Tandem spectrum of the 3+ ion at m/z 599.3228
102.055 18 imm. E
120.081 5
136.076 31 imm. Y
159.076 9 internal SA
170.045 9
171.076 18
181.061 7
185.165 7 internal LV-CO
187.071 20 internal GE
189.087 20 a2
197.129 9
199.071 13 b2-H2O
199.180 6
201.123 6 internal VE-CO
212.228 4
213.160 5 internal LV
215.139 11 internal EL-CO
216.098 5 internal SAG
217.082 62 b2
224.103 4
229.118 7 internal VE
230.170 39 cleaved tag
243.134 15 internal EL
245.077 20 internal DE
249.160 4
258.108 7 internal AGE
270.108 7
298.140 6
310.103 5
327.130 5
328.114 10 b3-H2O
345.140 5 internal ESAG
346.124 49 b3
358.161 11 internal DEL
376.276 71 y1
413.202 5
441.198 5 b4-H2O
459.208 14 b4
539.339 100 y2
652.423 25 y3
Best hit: TDELVESAGEIIYK[TMT6plex] (prob. 0.90)
Calculated monoisotopic mass: 1794.9454 Da; Explained intensity: 86%; Taxon: Drosophila melanogaster; Precursor neutral mass: 1794.947 Da

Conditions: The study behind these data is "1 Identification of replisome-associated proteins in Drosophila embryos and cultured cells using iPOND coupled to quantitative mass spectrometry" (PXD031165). Taxonomy: Drosophila melanogaster. Experimental condition: material: whole embryos; time: 3-5 h after egg laying (post-MZT); extract: iPOND streptavidin pull-down of EdU-labelled nascent chromatin; multiplexed conditions: EdU pulse and thymidine chase replicates. Enzymatic digestion was performed using trypsin. Which fragmentation method? HCD.